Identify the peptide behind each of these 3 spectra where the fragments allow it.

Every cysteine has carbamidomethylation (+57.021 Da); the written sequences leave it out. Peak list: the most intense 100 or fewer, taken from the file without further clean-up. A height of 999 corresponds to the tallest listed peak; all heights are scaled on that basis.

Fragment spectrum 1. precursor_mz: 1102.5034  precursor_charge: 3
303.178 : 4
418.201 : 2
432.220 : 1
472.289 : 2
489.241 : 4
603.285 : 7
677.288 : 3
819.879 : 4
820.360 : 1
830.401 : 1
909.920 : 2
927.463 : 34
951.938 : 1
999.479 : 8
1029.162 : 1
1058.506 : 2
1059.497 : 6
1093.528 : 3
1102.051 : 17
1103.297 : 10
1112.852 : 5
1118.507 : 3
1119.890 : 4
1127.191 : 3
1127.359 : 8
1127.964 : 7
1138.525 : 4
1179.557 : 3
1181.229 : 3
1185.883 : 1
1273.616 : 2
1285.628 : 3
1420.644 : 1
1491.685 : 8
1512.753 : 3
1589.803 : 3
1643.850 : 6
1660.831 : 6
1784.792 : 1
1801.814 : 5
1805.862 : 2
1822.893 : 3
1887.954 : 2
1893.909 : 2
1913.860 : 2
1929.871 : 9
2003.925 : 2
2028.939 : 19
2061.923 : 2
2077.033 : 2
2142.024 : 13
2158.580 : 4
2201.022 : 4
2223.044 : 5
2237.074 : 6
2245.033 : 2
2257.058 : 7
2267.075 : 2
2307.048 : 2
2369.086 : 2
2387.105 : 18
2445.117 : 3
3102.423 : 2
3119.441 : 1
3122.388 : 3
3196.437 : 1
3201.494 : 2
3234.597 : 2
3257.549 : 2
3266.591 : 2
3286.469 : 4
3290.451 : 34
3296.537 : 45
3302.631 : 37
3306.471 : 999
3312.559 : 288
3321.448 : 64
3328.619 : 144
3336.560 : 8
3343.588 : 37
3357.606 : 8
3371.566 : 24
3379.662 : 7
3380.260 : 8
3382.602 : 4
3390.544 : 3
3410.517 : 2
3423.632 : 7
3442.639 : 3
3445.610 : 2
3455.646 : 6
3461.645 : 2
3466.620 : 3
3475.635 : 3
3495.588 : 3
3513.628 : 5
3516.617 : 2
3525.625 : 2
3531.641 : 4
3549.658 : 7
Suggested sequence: ADNNFNKEQQNAFYEILNMPNLNEEQR and a sodium ion in place of a proton (+21.982 Da), position not fixed by the fragments, 40%
Measured neutral mass: 3304.488 Da
Ions assigned: y8+ at 999.479, y2+ at 303.178, y18+ at 2245.033, y15-H2O+ at 1913.860, b17+ at 2061.923, b19+ at 2307.048, y25-NH3+ at 3102.423, y3+ at 432.220, y14+ at 1784.792, y25+ at 3119.441

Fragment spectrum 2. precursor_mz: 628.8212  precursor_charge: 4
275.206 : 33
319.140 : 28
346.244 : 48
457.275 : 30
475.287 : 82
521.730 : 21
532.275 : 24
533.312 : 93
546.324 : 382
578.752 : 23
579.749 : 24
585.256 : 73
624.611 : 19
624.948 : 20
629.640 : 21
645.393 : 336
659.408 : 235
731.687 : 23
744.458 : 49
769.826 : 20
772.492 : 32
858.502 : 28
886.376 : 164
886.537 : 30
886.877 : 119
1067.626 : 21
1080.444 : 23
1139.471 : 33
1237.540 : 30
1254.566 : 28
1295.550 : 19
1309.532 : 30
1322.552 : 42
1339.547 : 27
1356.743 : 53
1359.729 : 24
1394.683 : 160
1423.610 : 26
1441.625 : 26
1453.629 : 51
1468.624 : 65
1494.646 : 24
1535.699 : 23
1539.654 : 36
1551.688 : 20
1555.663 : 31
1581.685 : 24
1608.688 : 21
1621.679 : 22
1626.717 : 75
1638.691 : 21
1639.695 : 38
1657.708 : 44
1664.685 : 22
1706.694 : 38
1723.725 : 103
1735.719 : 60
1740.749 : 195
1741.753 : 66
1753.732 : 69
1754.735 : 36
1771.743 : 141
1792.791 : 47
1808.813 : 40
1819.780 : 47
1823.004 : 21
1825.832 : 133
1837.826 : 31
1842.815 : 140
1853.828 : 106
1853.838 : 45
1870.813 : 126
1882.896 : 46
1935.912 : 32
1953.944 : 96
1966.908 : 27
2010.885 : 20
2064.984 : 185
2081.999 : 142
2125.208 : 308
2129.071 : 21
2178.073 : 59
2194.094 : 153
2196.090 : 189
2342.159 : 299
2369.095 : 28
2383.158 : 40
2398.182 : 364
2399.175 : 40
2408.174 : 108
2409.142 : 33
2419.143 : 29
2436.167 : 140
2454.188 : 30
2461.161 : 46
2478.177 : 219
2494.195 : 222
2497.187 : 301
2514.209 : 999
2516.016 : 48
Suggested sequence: NGFIQSLKDDPSQSANLLAEAKK and a potassium ion in place of a proton (+37.956 Da), position not fixed by the fragments, 90%
Measured neutral mass: 2511.256 Da
Ions assigned: y5+ at 546.324, y22+ at 2398.182, y6+ at 659.408, b16+ at 1740.749, y20+ at 2194.094, a17+ at 1825.832, b16-NH3+ at 1723.725, y4+ at 475.287, b15+ at 1626.717, b16+ M+1 at 1741.753, b13+ at 1468.624, y13+ at 1356.743, y3+ at 346.244, b17+ at 1853.838, b12-H2O+ at 1322.552, y22+ M+1 at 2399.175, y2+ at 275.206, b10-NH3+ at 1139.471, y7+ at 772.492, y18-NH3+ at 1935.912, b14+ at 1555.663, y4-H2O+ at 457.275, y8+ at 886.537, b3+ at 319.140, b18+ at 1966.908, b10++ at 578.752, b15-H2O+ at 1608.688, b14-NH3++ at 769.826

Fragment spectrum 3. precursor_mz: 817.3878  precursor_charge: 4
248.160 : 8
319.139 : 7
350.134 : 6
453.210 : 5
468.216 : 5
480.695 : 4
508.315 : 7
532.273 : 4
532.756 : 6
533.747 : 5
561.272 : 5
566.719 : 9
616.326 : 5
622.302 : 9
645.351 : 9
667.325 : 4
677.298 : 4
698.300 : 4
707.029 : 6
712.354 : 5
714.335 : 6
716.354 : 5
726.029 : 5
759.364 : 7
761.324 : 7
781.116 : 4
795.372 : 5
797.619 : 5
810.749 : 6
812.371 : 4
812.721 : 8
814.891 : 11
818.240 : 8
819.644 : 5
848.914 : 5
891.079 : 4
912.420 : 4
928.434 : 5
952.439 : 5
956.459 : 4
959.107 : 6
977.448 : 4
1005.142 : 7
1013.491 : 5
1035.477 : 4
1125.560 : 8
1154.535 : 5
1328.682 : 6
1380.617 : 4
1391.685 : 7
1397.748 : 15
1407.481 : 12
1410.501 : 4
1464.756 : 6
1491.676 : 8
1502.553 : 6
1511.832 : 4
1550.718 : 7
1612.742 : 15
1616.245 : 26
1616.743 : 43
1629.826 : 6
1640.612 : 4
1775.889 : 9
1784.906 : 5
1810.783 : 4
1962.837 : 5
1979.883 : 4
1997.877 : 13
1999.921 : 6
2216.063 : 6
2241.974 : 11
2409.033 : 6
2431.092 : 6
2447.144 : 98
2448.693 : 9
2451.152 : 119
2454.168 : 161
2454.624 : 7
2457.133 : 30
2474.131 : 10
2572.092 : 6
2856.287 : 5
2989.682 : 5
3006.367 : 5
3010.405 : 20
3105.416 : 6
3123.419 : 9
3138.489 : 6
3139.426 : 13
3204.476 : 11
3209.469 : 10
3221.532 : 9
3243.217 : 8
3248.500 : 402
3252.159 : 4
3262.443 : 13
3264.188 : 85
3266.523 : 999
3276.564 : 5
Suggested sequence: QQTQHAVEGDCDIHVLKQDGQFSVLFTK with a calcium ion in place of two protons (+37.947 Da) (unlocalised), 40%
Measured neutral mass: 3265.522 Da
Ions assigned: prec+ at 3266.523, y26+ at 3010.405, y12+ at 1397.748, b17+ at 1997.877, b12+ at 1407.481, y21+ at 2474.131, b10++ at 566.719, y19++ at 1125.560, y2+ at 248.160, y4+ at 508.315, b21-NH3+ at 2409.033, b13-H2O+ at 1502.553, b4-H2O+ at 468.216, b17-H2O+ at 1979.883, b6-NH3+ at 677.298, b8++ at 480.695, b14-NH3+ at 1640.612

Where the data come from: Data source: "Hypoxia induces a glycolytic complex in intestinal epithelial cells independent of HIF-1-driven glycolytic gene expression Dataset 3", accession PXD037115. The biological source of the sample is Homo sapiens. Peptides were generated by digestion with trypsin. What were the spectra measured on? Q Exactive. Fragment m/z values are singly charged equivalents where a charge could be assigned, and as recorded otherwise.